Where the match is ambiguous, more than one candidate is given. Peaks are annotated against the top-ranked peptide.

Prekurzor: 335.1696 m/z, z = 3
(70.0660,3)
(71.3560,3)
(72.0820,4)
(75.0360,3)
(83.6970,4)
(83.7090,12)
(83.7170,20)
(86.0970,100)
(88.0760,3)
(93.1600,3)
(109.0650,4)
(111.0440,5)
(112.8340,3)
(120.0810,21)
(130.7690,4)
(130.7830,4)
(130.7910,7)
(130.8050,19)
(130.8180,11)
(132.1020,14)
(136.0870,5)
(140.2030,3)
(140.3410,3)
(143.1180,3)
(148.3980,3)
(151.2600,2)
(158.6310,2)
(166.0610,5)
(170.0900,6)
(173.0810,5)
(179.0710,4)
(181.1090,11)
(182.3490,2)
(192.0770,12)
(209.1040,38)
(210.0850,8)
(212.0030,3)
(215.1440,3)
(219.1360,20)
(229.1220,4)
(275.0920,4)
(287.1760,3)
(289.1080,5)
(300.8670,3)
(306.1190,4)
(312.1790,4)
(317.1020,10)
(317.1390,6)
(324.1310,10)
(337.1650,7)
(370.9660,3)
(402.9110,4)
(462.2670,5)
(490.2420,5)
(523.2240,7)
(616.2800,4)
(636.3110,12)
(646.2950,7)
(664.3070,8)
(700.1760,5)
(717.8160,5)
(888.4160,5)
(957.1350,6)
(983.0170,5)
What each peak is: 86.10 (imm(L/I)), 120.08 (imm(F)), 132.10 (y_1), 181.11 (a_2), 209.10 (b_2), 219.14 (y_2), 306.12 (b_3-H2O), 324.13 (b_3), 462.27 (y_4), 490.24 (internal DAFR)
Match: AHDAFRSSL (very strong, 98%)
Calculated monoisotopic mass: 1002.4883 Da
Precursor mass error: -1.3 ppm
Share of listed intensity explained: 44%
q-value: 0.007
Protein: Spectrin alpha chain, non-erythrocytic 1 (SPTAN1, Q13813)
Taxon: Homo sapiens
Neutral mass: 1002.487 Da
Order taken from the database: A1-H2, A4-F5, R6-S7

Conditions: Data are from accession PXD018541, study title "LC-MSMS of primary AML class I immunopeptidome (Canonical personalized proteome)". The analysed material came from Homo sapiens. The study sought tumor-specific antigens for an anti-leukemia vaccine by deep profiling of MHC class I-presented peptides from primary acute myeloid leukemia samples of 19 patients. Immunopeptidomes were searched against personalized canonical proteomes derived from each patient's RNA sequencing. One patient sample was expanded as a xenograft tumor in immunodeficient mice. The workflow contained no protease digestion step. Instrument for these spectra: Q Exactive HF.